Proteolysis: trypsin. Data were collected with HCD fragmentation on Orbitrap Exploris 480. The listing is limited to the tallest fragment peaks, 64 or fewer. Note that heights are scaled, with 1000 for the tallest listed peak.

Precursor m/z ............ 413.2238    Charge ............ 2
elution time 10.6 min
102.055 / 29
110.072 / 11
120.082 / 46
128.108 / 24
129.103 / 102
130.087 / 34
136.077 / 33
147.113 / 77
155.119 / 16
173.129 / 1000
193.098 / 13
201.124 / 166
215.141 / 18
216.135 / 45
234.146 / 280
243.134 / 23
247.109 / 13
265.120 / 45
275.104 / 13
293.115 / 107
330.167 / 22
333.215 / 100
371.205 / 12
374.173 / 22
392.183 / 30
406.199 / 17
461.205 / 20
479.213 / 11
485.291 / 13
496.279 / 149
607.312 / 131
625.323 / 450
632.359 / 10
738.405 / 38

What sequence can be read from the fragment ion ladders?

Precursor (2+) at m/z 413.2238: neutral mass 824.433 Da.

In the y series, reading runs from the C-terminus and begins at water plus a proton (19.018):
y1 147.113: +128.095 = K
y2 234.146: +87.033 = S
y3 333.215: +99.069 = V
y4 496.279: +163.064 = Y
y5 625.323: +129.044 = E
y6 738.405: +113.082 = L/I
Last y -> MH+ (whole peptide): 87.04 = S

b ions read from the N-terminal end; the starting point is a proton (1.007):
b2 201.124: +200.117 = a gap that fits L/I + S, or T + V (order open)
b3 330.167: +129.043 = E

The matching sequence is SLEYVSK, which has a calculated mass of 824.428 Da. The masses do not tell L from I, so that choice is not read from the ladders.

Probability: 0.99
Fragment assignments: 173.129 a2, 625.323 y5, 234.146 y2, 201.124 b2, 496.279 y4, 607.312 y5-H2O, 293.115 internal-EY, 129.103 y1-H2O, 333.215 y3, 147.113 y1, 265.120 internal-EY-CO, 216.135 y2-H2O, 738.405 y6, 130.087 y1-NH3, 136.077 immonium Y, 392.183 internal-EYV, 102.055 immonium E, 243.134 internal-LE, 330.167 b3, 374.173 internal-EYV-H2O, 215.141 internal-LE-CO, 406.199 internal-LEY, 275.104 internal-EY-H2O, 479.213 internal-EYVS